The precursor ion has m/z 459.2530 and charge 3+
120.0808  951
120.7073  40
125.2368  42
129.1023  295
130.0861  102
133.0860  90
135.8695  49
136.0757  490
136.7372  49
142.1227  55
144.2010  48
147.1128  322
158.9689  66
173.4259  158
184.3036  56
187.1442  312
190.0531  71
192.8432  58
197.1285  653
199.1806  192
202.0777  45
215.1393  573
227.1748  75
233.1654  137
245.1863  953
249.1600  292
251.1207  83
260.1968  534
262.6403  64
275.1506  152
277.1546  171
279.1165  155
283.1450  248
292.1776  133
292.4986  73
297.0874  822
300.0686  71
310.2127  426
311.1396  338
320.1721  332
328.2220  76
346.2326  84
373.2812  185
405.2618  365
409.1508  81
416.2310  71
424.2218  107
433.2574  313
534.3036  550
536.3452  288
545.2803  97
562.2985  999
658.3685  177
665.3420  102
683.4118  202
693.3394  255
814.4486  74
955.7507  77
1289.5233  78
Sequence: RYLEMFYILK
ID confidence: 0.99
Also possible: none in contention
PTMs: none; Chemical formula: C67H102N14O15S; Theoretical neutral mass: 1374.7370 Da; Mass error: +0.1 ppm; Bonds covered: 8 of 9; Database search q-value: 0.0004; Neutral mass: 1374.737 Da
Matched peaks:
120.0808  951 Imm-F
120.7073  40 ?
125.2368  42 ?
129.1023  295 y1-H2O
130.0861  102 y1-NH3
133.0860  90 ?
135.8695  49 ?
136.0757  490 Imm-Y
136.7372  49 ?
142.1227  55 ?
144.2010  48 ?
147.1128  322 y1
158.9689  66 ?
173.4259  158 ?
184.3036  56 ?
187.1442  312 y3++
190.0531  71 ?
192.8432  58 ?
197.1285  653 ?
199.1806  192 internal-IL-CO
202.0777  45 ?
215.1393  573 ?
227.1748  75 internal-IL
233.1654  137 ?
245.1863  953 ?
249.1600  292 internal-YL-CO
251.1207  83 internal-MF-CO
260.1968  534 y2
262.6403  64 ?
275.1506  152 ?
277.1546  171 internal-YL
279.1165  155 internal-MF
283.1450  248 internal-FY-CO
292.1776  133 a2
292.4986  73 ?
297.0874  822 ?
300.0686  71 ?
310.2127  426 ?
311.1396  338 internal-FY
320.1721  332 b2
328.2220  76 ?
346.2326  84 ?
373.2812  185 y3
405.2618  365 a3
409.1508  81 ?
416.2310  71 b3-NH3
424.2218  107 internal-FYI
433.2574  313 b3
534.3036  550 a4
536.3452  288 y4
545.2803  97 ?
562.2985  999 b4
658.3685  177 ?
665.3420  102 a5
683.4118  202 y5
693.3394  255 b5
814.4486  74 y6
955.7507  77 ?
1289.5233  78 ?

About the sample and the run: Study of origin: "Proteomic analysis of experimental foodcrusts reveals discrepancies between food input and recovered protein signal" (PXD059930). Proteins were subjected to digestion with trypsin. For these measurements the instrument was Orbitrap Fusion and fragmentation was done by HCD.